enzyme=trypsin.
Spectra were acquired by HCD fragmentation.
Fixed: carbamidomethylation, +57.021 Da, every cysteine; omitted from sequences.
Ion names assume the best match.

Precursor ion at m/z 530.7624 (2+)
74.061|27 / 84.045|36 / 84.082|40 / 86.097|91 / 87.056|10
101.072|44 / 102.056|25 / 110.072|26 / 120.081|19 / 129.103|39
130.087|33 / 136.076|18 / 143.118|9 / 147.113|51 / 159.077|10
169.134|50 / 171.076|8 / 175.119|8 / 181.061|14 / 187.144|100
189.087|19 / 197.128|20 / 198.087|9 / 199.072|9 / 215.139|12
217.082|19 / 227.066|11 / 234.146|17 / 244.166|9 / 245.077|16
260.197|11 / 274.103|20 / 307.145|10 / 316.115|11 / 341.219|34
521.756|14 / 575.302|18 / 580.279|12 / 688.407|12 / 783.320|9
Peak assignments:
y1	147.113
y2	260.197
y5	575.302
y1-H2O	129.103
y1-NH3	130.087
b2-NH3	227.066
b7-H2O	783.320
a1	101.072
prec-H2O++	521.756
int DEA	316.115
immonium E-H2O	84.045
immonium K-NH3	84.082
immonium L/I	86.097
immonium E	102.056
Proposed peptide: QDELDEAIK (confidence 0.90)
PTMs: none
Monoisotopic mass: 1059.5084 Da
Error: +1.7 ppm
Share of listed intensity explained: 45%
Backbone bonds with an ion: 3 of 8
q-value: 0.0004
Precursor neutral mass: 1059.510 Da
Residues whose order the peaks leave open: Q1-L4, D5-A7